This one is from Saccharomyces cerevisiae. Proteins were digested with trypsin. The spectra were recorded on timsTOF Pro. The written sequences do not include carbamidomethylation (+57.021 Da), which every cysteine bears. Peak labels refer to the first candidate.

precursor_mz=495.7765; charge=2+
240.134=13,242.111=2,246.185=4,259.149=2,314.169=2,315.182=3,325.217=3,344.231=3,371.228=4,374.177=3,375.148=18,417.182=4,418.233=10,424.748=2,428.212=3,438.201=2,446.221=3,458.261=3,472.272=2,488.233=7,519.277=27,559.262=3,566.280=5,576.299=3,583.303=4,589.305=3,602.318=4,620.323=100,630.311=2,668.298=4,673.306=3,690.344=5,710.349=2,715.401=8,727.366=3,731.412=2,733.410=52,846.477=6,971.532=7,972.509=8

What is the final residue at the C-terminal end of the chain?
K = lysine.

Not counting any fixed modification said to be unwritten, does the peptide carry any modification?
Negative.

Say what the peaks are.
y2 +VK at 246.19, y4 +GD at 418.23, y5 +T at 519.28, y6 +T at 620.32, y7 +L at 733.41, y8 +L at 846.48, b4 at 371.23, b5 +T at 472.27, y6-H2O at 602.32, y7-H2O at 715.40, y9-H2O(2+) at 458.26, b3-H2O at 240.13, b8-H2O at 727.37, int TTGD at 375.15

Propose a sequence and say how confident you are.
GSLLTTGDVK
Certainty: 99%

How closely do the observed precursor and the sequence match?
The m/z should be 495.7769 in theory, so the error is -0.9 ppm.

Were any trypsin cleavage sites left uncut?
Zero missed sites.

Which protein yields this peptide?
Target of rapamycin complex 1 subunit KOG1 (KOG1, P38873), residues 1322 to 1331.

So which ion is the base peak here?
m/z 620.323, ion y6, the last 6 residues (TTGDVK), charge 1+.